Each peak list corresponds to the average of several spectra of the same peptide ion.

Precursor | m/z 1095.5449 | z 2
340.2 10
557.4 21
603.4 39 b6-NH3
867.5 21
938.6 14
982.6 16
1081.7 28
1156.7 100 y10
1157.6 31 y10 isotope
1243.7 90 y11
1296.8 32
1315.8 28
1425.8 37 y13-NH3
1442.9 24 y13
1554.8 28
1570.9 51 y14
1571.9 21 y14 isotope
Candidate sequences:
1. GFTNTVQQASPFSEHLLGEK | 0.60

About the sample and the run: Source species: Zea mays. The spectra were recorded with HCD fragmentation. Fragment masses are of low resolution, good to about 0.5 m/z.